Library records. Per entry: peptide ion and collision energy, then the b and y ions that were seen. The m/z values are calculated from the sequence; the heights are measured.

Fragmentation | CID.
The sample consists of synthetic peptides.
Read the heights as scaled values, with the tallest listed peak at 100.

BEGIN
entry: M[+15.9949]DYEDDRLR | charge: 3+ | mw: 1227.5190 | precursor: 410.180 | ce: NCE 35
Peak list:
175.119; 4 y1
222.656; 7 y3(2+)
263.070; 7 b2
280.169; 100 y4(2+)
288.203; 2 y2
337.683; 18 y5(2+)
402.204; 29 y6(2+)
426.133; 2 b3
444.304; 1 y3
471.169; 1 b7(2+)
483.736; 32 y7(2+)
541.249; 22 y8(2+)
555.176; 1 b4
559.331; 5 y4
670.202; 15 b5
674.358; 3 y5
785.229; 1 b6
803.401; 1 y6
END

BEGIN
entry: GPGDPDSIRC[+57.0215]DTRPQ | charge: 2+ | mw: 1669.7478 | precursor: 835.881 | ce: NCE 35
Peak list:
244.129; 1 y2
327.130; 1 b4
400.230; 1 y3
424.183; 1 b5
448.217; 1 b9(2+)
466.722; 1 y7(2+)
501.278; 27 y4
523.264; 1 y8(2+)
528.232; 1 b10(2+)
539.210; 1 b6
566.780; 17 y9(2+)
616.305; 1 y5
624.294; 1 y10(2+)
626.242; 1 b7
636.270; 1 b12(2+)
672.820; 100 y11(2+)
714.320; 5 b13(2+)
730.333; 1 y12(2+)
739.326; 1 b8
758.844; 6 y13(2+)
762.847; 1 b14(2+)
776.336; 1 y6
807.370; 1 y14(2+)
895.427; 1 b9
932.437; 1 y7
1045.521; 1 y8
1055.458; 1 b10
1132.553; 2 y9
1170.484; 24 b11
1247.580; 1 y10
1271.532; 1 b12
1344.632; 1 y11
1427.633; 1 b13
1459.659; 1 y12
END

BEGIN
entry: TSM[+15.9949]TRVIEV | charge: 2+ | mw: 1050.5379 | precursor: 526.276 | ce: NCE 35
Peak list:
189.087; 2 b2
247.129; 14 y2
297.139; 1 b5(2+)
336.122; 1 b3
346.673; 1 b6(2+)
360.213; 6 y3
403.215; 7 b7(2+)
432.236; 3 y7(2+)
437.170; 2 b4
467.737; 100 b8(2+)
475.752; 1 y8(2+)
593.271; 5 b5
615.382; 3 y5
692.340; 15 b6
716.430; 5 y6
805.424; 66 b7
863.466; 7 y7
934.466; 11 b8
950.498; 1 y8
END

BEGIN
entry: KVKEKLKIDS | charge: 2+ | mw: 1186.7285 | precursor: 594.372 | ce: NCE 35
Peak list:
221.077; 2 y2
228.171; 5 b2
288.174; 1 y5(2+)
307.205; 1 b5(2+)
334.161; 3 y3
352.221; 3 y6(2+)
356.266; 6 b3
363.747; 2 b6(2+)
416.742; 1 y7(2+)
427.795; 13 b7(2+)
462.256; 10 y4
480.790; 14 y8(2+)
484.337; 52 b8(2+)
485.308; 12 b4
530.324; 20 y9(2+)
541.850; 100 b9(2+)
613.403; 4 b5
703.435; 10 y6
726.487; 8 b6
832.477; 10 y7
854.582; 9 b7
960.572; 15 y8
967.666; 3 b8
1059.641; 7 y9
1082.693; 1 b9
END